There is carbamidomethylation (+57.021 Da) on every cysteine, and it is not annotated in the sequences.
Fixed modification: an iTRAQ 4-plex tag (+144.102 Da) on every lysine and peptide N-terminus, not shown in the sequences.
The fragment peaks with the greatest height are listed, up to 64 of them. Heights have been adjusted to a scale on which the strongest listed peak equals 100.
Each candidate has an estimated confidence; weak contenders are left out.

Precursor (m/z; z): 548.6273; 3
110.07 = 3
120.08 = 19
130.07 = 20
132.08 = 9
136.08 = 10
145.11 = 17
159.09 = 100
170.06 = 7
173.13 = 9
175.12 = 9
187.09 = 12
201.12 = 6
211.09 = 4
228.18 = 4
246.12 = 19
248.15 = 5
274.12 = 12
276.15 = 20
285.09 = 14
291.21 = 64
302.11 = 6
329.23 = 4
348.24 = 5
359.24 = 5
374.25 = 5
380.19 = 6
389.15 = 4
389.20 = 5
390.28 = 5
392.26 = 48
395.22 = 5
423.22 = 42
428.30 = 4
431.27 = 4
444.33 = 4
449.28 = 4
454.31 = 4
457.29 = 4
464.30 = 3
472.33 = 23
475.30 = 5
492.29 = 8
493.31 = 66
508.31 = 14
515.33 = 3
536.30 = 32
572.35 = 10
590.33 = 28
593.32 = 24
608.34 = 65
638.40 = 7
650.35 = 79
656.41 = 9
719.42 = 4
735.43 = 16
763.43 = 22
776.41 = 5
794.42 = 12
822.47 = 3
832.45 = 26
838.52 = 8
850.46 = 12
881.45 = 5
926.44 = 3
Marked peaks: y1 at 291.21 | y2 at 392.26 | y3 at 493.31 | y4 at 608.34 | y5 at 794.42 | y6 at 881.45 | b1 at 276.15 | b2 at 423.22 | b3 at 536.30 | b4 at 593.32 | b5 at 650.35 | b6 at 763.43 | b7 at 850.46 | y2-18 at 374.25 | y3-18 at 475.30 | y4-18 at 590.33 | y5-18 at 776.41 | y5-17^2 at 389.20 | b7-18 at 832.45 | a1 at 248.15 | a2 at 395.22 | a3 at 508.31 | a6 at 735.43 | a7 at 822.47 | int(LS-28) at 173.13 | int(LS) at 201.12 | int(SW-28) at 246.12 | int(SW) at 274.12 | int(WD) at 302.11 | int(SWD) at 389.15 | F immonium at 120.08 | W immonium at 159.09 | whole tag at 145.11
Call: MFIGGLSWDTTK
Conf.: 99%
Chemical formula: C70[13C]6H118N16[15N]2O20S; Mass error: -1.9 ppm; Share of listed intensity explained: 78%; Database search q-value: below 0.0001; Species: Mus musculus

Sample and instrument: This one is from Mus musculus. The sample was digested using trypsin. Spectra were acquired on Q Exactive.